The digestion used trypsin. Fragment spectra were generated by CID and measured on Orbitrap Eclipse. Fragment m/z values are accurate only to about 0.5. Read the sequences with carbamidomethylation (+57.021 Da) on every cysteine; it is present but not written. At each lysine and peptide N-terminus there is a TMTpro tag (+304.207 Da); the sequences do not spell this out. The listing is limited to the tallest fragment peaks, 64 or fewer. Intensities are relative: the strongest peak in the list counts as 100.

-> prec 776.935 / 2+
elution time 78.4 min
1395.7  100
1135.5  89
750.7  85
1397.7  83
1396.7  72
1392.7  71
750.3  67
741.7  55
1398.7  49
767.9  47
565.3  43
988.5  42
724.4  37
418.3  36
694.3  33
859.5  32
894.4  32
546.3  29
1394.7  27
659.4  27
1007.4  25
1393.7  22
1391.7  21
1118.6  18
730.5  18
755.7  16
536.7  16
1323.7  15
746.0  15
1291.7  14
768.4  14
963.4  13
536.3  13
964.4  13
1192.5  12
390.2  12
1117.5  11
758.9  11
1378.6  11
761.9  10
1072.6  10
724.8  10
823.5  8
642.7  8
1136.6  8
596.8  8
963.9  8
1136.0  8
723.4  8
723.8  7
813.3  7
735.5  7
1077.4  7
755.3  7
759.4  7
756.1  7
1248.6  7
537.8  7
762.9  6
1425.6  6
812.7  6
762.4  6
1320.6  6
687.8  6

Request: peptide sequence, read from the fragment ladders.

The precursor m/z of 776.935 at charge 2+ translates to a neutral mass of 1551.855 Da.

y ladder, read from the C-terminal end, beginning with water plus a proton (19.018):
y(n) 565.3: +546.3 = a gap (could be K(+304.21) + N, in either order)
y(n) 694.3: +129.0 = E
y(n) 823.5: +129.2 = E
y(n) 894.4: +70.9 = A
y(n) 1007.4: +113.0 = L/I
y(n) 1135.5: +128.1 = Q
Last y -> MH+ (whole peptide): 417.4 = L/I with the terminal +304.21

b series, read from the N-terminus, starting from a proton (1.007):
b2 546.3: +545.3 = a gap (could be L/I + Q, after taking off the terminal +304.21, in either order)
b3 659.4: +113.1 = L/I
b4 730.5: +71.1 = A
b5 859.5: +129.0 = E
b6 988.5: +129.0 = E
b8 1192.5: +204.0 = a gap (could be F + G, or G + M(+15.99), in either order)
b9 1291.7: +99.2 = V
b10 1378.6: +86.9 = S
The gap from the last b ion to the whole peptide (MH+, less water) is 156.3, which corresponds to R

What the steps support is LQLAEE(204.0 Da)VSR; they leave the rest open. Leu and Ile weigh the same, so both are written L.

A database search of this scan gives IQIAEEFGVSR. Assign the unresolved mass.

FG accounts for the 204.0 gap (calc. 204.090).
Total: 1551.858 Da calculated, 1551.855 Da from the precursor.

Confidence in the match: 99%
Peak identities:
| m/z | ion |
|---|---|
| 1135.5 | y10 |
| 767.9 | p-H2O++ |
| 565.3 | y5 |
| 988.5 | b6 |
| 418.3 | b1 or y4 |
| 694.3 | y6 |
| 859.5 | b5 |
| 894.4 | y8 |
| 546.3 | b2 |
| 659.4 | b3 |
| 1007.4 | y9 |
| 1118.6 | b7-NH3 |
| 730.5 | b4 |
| 1291.7 | b9 |
| 1192.5 | b8 |
| 390.2 | a1 |
| 1117.5 | y10-H2O or b7-H2O |
| 1378.6 | b10 |
| 823.5 | y7 |